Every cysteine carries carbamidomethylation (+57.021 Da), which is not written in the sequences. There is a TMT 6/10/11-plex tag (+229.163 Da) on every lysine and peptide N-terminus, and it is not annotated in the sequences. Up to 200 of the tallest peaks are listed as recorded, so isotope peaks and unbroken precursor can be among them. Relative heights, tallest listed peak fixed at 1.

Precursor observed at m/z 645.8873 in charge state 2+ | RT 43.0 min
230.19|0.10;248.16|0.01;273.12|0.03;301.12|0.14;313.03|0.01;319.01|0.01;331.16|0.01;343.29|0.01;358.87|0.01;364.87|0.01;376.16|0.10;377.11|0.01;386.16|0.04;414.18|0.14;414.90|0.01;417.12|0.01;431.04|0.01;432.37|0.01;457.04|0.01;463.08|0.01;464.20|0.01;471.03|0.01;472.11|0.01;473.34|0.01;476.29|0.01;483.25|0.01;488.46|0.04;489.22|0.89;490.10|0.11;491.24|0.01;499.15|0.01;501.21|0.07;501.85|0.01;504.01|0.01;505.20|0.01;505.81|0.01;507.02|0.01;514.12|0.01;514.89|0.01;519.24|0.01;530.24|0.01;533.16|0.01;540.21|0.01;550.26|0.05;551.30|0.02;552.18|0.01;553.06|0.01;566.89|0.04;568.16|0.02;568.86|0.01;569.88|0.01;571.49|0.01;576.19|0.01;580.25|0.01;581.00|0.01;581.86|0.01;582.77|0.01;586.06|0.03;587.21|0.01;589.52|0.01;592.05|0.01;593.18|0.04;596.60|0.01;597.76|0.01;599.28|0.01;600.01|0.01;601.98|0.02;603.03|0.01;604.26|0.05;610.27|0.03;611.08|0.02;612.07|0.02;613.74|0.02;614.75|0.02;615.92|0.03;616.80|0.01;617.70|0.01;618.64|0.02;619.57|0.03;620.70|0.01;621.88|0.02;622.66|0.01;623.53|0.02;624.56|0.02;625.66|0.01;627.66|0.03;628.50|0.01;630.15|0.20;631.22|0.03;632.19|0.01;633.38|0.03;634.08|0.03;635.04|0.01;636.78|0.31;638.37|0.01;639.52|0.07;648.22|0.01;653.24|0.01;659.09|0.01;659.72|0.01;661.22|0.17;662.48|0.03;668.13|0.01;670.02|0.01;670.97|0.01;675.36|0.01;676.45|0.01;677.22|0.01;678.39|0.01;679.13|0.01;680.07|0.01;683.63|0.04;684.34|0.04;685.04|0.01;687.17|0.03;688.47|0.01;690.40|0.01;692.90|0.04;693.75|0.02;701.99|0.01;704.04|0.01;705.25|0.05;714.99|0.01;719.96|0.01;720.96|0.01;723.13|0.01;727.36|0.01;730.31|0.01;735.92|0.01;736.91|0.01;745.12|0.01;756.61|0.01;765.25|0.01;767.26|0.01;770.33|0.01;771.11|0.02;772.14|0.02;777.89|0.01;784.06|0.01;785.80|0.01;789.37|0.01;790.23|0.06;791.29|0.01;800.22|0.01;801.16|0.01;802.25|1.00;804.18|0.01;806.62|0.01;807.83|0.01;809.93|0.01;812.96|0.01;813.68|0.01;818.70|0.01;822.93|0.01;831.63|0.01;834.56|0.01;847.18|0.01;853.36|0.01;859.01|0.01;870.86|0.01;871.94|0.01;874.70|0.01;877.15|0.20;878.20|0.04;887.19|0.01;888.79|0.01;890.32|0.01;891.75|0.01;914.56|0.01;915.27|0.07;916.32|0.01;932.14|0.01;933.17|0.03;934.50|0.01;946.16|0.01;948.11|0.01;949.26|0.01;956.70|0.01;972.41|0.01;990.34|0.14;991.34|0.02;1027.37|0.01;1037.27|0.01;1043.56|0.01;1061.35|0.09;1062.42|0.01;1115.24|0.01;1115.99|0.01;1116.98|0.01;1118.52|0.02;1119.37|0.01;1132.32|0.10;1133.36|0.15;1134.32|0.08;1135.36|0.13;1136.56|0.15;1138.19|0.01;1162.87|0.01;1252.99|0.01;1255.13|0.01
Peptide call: ALSEGDLK (prob. 99%)
Modifications: only the fixed ones; Elemental formula: C51[13C]8H101N11[15N]2O18; Error: +0.3 ppm; Bonds covered: 7 of 7; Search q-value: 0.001; Neutral mass: 1289.760 Da; Order taken from the database: none
Identified fragments: 376.16 = y1 | 489.22 = y2 | 604.26 = y3 | 661.22 = y4 | 790.23 = y5 | 877.15 = y6 | 990.34 = y7 | 301.12 = b1 | 414.18 = b2 | 501.21 = b3 | 630.15 = b4 | 687.17 = b5 | 802.25 = b6 | 915.27 = b7 | 273.12 = a1 | 386.16 = a2 | 636.78 = precursor-H2O++ | 377.11 = y1 M+1 | 490.10 = y2 M+1 | 631.22 = b4 M+1 | 791.29 = y5 M+1 | 878.20 = y6 M+1 | 916.32 = b7 M+1 | 991.34 = y7 M+1

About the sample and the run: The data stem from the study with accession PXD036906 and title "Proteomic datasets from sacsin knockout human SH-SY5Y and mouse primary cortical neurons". The sample originates from Mus musculus. The proteins were cleaved with trypsin. Which fragmentation method? CID. The fragment scans are low resolution (about ±0.5 m/z).